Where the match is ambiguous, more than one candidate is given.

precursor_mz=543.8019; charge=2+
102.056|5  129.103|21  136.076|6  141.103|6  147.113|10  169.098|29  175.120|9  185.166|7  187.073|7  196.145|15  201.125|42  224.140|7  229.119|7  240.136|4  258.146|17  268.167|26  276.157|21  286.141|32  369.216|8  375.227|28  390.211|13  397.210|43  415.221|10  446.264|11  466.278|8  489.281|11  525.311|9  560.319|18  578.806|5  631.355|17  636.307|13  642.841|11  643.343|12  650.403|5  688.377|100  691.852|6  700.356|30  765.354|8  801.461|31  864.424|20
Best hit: ADVIGAAVGASR (confidence 99%)
Modified residues: none
Chemical formula: C45H79N15O16
Precursor error: +5.8 ppm
Bond coverage: 8 of 11
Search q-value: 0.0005
Protein: Electron transfer flavoprotein subunit alpha (DEACI_0460, A0A8S0WVS4)
Protein positions: 231-242
Species: Acididesulfobacillus acetoxydans
Peak labels:
102.056|5[?]  129.103|21[?]  136.076|6[?]  141.103|6[?]  147.113|10[?]  169.098|29[?]  175.120|9[y1]  185.166|7[?]  187.073|7[b2]  196.145|15[?]  201.125|42[?]  224.140|7[?]  229.119|7[?]  240.136|4[?]  258.146|17[a3]  268.167|26[?]  276.157|21[?]  286.141|32[b3]  369.216|8[?]  375.227|28[?]  390.211|13[y4]  397.210|43[?]  415.221|10[?]  446.264|11[?]  466.278|8[?]  489.281|11[y5]  525.311|9[?]  560.319|18[y6]  578.806|5[?]  631.355|17[y7]  636.307|13[?]  642.841|11[?]  643.343|12[?]  650.403|5[?]  688.377|100[y8]  691.852|6[?]  700.356|30[?]  765.354|8[?]  801.461|31[y9]  864.424|20[?]

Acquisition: This one is from Acididesulfobacillus acetoxydans. The sample: strain: DSM 29876; material: cells; medium: anoxic basal medium with glycerol and yeast extract; time: mid-exponential phase; treatment: sulfate as electron acceptor (20 mM sulfate). Digestion: trypsin. Which instrument and fragmentation? Orbitrap Exploris 480 and HCD.